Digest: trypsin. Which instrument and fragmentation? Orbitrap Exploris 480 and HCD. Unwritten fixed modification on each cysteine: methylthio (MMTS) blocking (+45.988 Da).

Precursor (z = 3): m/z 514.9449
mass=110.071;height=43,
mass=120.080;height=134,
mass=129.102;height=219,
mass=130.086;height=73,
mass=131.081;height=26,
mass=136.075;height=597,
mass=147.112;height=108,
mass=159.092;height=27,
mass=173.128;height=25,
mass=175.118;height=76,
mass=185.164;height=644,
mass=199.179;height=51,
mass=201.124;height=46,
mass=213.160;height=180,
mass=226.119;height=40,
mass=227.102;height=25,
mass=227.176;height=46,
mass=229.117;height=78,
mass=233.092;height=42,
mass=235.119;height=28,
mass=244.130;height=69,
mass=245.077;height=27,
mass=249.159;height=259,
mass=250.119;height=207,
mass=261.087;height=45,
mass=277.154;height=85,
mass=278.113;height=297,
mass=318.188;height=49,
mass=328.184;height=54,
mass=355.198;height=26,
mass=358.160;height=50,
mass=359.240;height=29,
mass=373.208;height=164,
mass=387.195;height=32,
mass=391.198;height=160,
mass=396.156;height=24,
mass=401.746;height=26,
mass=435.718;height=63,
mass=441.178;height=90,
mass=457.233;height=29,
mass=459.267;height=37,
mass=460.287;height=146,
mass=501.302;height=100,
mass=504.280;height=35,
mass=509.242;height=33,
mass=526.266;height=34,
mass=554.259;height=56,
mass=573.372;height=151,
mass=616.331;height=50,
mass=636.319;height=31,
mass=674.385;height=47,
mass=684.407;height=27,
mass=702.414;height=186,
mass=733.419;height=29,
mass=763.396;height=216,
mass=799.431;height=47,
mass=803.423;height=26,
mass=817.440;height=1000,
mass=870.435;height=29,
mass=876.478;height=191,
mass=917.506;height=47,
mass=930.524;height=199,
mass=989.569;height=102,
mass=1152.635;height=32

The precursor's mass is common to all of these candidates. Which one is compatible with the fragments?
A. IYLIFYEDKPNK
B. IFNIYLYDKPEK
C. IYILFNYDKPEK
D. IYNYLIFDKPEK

The answer is D. Compare the matched b and y ions: 3 for A, 4 for B, 5 for C and 11 for D.

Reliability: 0.99
Peaks accounted for: 136.075 -> imm(Y); 249.159 -> a2; 129.102 -> y1-H2O; 763.396 -> y6; 876.478 -> y7; 373.208 -> y3; 391.198 -> b3; 120.080 -> imm(F); 147.112 -> y1; 989.569 -> y8; 501.302 -> y4; 441.178 -> int. YNY; 277.154 -> b2; 130.086 -> y1-NH3; 554.259 -> b4; 616.331 -> y5; 504.280 -> int. NYLI; 526.266 -> a4; 1152.635 -> y9; 355.198 -> y3-H2O